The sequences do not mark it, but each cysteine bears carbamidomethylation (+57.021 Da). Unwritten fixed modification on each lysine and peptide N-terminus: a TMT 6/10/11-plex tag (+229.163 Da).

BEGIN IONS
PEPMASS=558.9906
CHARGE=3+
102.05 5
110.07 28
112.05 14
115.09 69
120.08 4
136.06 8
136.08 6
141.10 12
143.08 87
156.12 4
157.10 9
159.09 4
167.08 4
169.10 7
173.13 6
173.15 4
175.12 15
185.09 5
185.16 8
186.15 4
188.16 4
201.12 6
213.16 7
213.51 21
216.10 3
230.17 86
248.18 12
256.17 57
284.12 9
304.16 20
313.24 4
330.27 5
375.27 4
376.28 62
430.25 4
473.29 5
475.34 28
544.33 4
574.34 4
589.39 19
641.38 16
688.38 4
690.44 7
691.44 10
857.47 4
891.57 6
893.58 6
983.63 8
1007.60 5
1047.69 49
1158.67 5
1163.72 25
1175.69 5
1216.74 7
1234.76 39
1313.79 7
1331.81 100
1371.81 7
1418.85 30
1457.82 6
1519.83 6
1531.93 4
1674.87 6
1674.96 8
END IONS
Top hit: AEWLAVKDER
How sure: low, 50%
Could also be: none
Labelled peaks: 102.05 is imm. E; 159.09 is imm. W; 175.12 is y1; 230.17 is intact tag; 304.16 is y2; 430.25 is b2; 1371.81 is b8; 1674.96 is precursor

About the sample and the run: This sample is of Homo sapiens origin. Sample details: material: esophageal biopsy; multiplexed: Barrett's esophagus, paired adjacent normal and non-Barrett's control biopsies. The digestion used trypsin. Instrument: Q Exactive HF-X. The peak lists were processed by MaxQuant, which moves fragments of known charge to their 1+ m/z.